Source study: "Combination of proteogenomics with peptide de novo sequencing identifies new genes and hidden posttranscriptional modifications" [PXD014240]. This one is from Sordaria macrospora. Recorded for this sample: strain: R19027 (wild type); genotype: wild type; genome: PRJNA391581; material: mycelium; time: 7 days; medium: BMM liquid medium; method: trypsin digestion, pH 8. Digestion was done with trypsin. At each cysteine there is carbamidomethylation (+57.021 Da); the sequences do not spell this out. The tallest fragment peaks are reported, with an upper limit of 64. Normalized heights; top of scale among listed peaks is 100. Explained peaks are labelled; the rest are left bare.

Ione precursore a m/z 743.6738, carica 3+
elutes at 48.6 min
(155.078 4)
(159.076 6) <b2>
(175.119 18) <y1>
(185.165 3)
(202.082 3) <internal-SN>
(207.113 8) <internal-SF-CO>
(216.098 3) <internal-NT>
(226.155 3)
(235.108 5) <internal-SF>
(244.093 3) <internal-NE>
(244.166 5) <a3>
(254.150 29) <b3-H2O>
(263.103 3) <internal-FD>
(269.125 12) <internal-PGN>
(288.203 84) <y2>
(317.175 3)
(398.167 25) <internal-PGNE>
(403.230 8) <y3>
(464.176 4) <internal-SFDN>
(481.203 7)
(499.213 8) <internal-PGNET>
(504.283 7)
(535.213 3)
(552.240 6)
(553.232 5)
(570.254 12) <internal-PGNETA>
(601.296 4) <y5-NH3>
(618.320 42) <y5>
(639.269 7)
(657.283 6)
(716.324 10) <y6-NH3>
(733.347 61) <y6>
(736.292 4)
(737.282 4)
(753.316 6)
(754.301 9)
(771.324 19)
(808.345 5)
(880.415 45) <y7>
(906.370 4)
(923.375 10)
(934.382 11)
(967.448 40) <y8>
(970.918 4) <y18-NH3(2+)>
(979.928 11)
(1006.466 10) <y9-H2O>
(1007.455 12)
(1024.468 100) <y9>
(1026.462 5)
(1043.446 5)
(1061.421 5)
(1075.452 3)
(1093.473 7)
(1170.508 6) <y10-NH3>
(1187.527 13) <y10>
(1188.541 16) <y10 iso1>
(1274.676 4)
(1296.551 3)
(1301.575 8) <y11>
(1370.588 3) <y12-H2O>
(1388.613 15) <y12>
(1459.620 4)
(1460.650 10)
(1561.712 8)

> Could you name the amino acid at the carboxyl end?
Arginine (R)

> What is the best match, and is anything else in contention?
GTIPGNETASNYGSFDNTDIR [very strong, 99%]